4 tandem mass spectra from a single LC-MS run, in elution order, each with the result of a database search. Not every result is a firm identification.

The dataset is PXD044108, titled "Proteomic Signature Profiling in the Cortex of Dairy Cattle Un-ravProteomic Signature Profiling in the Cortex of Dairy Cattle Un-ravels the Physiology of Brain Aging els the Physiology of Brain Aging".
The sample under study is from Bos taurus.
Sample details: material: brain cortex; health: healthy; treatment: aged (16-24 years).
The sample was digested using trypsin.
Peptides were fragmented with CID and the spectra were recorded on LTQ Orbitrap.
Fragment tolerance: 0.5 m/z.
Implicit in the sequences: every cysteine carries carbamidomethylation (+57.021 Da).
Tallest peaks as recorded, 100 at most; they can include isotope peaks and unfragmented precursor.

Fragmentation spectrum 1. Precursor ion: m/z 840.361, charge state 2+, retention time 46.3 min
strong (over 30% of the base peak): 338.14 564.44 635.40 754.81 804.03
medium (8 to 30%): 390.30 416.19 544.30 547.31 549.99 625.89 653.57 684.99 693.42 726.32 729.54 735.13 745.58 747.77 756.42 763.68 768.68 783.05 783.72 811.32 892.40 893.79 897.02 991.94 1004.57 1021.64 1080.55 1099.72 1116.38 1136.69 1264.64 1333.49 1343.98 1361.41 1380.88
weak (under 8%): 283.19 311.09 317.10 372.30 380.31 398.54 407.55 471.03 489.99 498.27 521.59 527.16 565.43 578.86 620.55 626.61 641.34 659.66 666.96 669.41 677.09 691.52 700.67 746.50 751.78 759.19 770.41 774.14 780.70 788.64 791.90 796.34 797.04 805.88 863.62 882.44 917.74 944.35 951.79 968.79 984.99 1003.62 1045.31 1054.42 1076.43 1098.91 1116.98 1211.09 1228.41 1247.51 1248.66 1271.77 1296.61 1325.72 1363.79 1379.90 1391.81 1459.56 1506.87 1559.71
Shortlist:
* N[Deamidated]GKDQDEEQAPEYR (confidence 80%)
Fragment annotation:
283.19	b3-H2O
338.14	y2
416.19	b4
527.16	b5-NH3
544.30	b5
547.31	y4-NH3
564.44	y4
565.43	y4 M+1
635.40	y5
641.34	b6-H2O
745.58	y12-H2O++ or y6-H2O
754.81	y12++
763.68	y6
770.41	b7-H2O
783.05	y13++
892.40	y7
1003.62	y8-H2O
1004.57	y8-NH3
1021.64	y8
1116.38	b10
1136.69	y9
1247.51	y10-NH3
1248.66	y10-NH3 M+1
1264.64	y10
1325.72	b12-NH3

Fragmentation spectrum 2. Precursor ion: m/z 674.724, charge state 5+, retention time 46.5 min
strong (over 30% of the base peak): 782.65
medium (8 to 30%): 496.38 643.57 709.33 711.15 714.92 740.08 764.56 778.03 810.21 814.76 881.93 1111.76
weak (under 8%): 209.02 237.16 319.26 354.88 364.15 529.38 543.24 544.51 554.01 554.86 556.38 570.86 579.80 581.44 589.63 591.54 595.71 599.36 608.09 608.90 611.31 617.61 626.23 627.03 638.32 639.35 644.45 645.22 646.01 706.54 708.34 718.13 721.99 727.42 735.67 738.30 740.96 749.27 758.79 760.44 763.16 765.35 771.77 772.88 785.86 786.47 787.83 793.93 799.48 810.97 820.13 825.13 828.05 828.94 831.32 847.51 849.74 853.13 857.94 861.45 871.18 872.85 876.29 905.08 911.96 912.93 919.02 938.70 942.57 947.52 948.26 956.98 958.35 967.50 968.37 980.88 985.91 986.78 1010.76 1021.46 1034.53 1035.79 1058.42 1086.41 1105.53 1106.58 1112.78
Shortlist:
* VPFIM[Oxidation]CCGGKSAEDATDDISSGNIPVLQKDK with an M+1 precursor (confidence 30%)
Fragment annotation:
643.57	y12++
764.56	b6
778.03	y22+++
814.76	y15++
985.91	b18++
1111.76	y10
1112.78	y10 M+1

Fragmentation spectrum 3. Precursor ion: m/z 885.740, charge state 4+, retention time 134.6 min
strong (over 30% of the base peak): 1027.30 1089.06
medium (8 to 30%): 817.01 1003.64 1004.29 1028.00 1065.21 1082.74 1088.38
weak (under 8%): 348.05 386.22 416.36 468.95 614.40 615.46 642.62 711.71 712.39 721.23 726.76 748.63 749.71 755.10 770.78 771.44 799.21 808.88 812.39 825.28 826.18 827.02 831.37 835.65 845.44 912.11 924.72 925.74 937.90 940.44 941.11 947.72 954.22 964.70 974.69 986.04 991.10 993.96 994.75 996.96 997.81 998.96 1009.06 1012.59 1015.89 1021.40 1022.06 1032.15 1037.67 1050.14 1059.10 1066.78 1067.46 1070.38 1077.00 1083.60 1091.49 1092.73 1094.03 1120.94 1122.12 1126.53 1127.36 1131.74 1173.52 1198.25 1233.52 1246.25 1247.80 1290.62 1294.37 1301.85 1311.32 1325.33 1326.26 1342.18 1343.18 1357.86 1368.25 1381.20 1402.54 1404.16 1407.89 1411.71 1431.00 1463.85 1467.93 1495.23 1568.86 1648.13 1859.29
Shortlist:
* YIAIASTTVETKEPEKEIRPALELLEPIEQ[Deamidated]K (confidence 40%)
* YIAIASTTVETKEPEKEIRPALELLEPIEQK with an M+1 precursor (confidence 10%)
Fragment annotation, assuming the first:
642.62	y11++
831.37	y21+++
954.22	y16++
974.69	y25+++
1003.64	y26+++
1027.30	y27+++
1065.21	y28+++
1082.74	y29-H2O+++ or y9-NH3
1089.06	b29+++ or y29+++
1131.74	y19++
1246.25	y21++

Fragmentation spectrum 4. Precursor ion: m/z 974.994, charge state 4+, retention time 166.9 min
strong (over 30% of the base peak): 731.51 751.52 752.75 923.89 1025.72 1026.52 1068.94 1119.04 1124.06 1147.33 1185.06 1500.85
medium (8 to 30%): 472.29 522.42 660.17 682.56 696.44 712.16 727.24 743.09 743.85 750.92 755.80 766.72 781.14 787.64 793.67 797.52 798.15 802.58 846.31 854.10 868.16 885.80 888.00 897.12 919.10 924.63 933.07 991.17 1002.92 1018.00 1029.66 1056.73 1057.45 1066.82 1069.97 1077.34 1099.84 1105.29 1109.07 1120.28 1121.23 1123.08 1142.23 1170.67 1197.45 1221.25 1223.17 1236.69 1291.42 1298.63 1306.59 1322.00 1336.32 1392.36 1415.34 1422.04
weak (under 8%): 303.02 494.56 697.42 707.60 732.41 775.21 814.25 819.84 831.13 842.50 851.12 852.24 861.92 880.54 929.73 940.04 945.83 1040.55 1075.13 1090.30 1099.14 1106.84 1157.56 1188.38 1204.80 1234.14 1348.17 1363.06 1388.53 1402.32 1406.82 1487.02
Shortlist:
* ALCGLTEAAAQAAYLVGVSDPNSQAGHQGLVDPIQFAR with an M+1 precursor (confidence 80%)
* ALCGLTEAAAQAAYLVGVSDPN[Deamidated]SQAGHQGLVDPIQFAR (confidence 5%)
Fragment annotation, assuming the first:
727.24	b7-H2O
731.51	y6
732.41	y6 M+1
846.31	y7
923.89	b19++
1025.72	y19++
1040.55	y9-H2O
1068.94	y20++
1119.04	y21++
1147.33	y22++
1157.56	b12
1185.06	y35+++
1221.25	b25-H2O++